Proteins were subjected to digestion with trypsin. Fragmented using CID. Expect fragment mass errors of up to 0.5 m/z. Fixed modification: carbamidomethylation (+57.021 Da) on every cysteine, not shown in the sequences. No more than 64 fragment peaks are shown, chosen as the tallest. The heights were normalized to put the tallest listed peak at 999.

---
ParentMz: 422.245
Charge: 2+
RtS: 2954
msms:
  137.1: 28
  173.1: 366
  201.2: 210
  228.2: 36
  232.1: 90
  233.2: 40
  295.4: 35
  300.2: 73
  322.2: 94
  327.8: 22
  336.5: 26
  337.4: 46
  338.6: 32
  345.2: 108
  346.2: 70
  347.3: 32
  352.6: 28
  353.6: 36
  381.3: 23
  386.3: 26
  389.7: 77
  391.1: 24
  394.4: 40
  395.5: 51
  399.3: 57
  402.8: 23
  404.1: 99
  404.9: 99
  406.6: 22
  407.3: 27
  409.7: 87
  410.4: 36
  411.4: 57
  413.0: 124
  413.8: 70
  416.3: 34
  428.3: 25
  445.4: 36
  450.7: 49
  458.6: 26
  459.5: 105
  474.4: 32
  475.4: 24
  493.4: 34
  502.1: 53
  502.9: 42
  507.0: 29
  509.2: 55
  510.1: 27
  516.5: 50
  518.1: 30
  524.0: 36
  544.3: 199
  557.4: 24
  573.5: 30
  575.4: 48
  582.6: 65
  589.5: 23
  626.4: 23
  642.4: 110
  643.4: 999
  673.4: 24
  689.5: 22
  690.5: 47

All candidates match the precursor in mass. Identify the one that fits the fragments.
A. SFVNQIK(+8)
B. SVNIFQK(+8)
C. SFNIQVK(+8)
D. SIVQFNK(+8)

D, sequence SIVQFNK(+8).

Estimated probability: 99%
Assignments: y3 416.3; y4 544.3; y5 643.4; y5^2 322.2; b2 201.2; b3 300.2; b4 428.3; b5 575.4; b6 689.5; b5-H2O 557.4; a2 173.1